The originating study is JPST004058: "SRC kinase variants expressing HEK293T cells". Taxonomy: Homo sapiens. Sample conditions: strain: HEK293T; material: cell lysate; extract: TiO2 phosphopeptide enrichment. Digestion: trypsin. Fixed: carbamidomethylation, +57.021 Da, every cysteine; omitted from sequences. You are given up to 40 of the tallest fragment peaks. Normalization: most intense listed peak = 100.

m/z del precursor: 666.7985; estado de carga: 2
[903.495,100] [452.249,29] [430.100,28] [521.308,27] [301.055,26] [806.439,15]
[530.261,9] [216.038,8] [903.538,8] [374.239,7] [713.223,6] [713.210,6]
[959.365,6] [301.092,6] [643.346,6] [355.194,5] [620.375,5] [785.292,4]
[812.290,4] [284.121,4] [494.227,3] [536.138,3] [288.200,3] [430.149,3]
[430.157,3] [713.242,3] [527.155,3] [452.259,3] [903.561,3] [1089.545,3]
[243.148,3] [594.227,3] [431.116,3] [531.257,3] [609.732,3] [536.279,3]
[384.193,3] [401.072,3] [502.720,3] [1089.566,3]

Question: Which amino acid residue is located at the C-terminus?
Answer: K, that is, lysine.

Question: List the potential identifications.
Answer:
- Y[Phospho]GEPGEVFINK - 0.99

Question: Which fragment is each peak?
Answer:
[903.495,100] [y8] [452.249,29] [y8^2] [430.100,28] [b3] [521.308,27] [y4] [301.055,26] [b2] [806.439,15] [y7]
[530.261,9] [int. PGEVF] [216.038,8] [a1] [903.538,8] [n/a] [374.239,7] [y3] [713.223,6] [b6] [713.210,6] [n/a]
[959.365,6] [b8] [301.092,6] [n/a] [643.346,6] [int. PGEVFI] [355.194,5] [n/a] [620.375,5] [y5] [785.292,4] [n/a]
[812.290,4] [b7] [284.121,4] [n/a] [494.227,3] [n/a] [536.138,3] [n/a] [288.200,3] [n/a] [430.149,3] [n/a]
[430.157,3] [n/a] [713.242,3] [n/a] [527.155,3] [b4] [452.259,3] [n/a] [903.561,3] [n/a] [1089.545,3] [n/a]
[243.148,3] [n/a] [594.227,3] [n/a] [431.116,3] [n/a] [531.257,3] [n/a] [609.732,3] [n/a] [536.279,3] [y10-H2O^2]
[384.193,3] [n/a] [401.072,3] [n/a] [502.720,3] [n/a] [1089.566,3] [y10]

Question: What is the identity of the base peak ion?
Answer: What appears at m/z 903.495 is y8, namely the last 8 residues (PGEVFINK), charge 1+.

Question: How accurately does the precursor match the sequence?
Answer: Theory gives m/z 666.7972; the error is then +1.9 ppm.

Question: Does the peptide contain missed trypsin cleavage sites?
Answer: Count: 0.

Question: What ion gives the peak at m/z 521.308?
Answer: mz=521.308; ion=y4; description=the last 4 residues (FINK), charge 1+